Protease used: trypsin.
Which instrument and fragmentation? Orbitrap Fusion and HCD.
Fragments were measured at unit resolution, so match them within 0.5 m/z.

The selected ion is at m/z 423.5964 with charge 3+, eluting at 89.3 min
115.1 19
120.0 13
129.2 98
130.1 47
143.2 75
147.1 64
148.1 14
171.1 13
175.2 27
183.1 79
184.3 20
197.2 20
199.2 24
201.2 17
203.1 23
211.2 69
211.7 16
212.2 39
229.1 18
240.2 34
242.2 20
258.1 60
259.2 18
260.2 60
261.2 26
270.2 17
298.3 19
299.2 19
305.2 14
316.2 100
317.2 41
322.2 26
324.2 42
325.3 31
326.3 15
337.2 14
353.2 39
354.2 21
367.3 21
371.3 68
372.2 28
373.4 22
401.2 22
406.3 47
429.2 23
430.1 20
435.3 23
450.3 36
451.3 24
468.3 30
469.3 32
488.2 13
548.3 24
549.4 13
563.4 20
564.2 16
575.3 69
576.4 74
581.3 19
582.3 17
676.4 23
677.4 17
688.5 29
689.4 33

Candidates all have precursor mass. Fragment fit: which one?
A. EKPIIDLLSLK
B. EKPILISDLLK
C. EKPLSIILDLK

Option B: EKPILISDLLK. How many b and y ions match? 9 for A, 12 for B and 8 for C.

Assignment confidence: very strong
Fragment ions: 147.1 -> y1, 240.2 -> b2-H2O, 242.2 -> y2-H2O, 258.1 -> b2, 260.2 -> y2, 337.2 -> b3-H2O, 401.2 -> y7^2+, 468.3 -> b4, 488.2 -> y4, 575.3 -> y5, 581.3 -> b5, 676.4 -> b6-H2O, 688.5 -> y6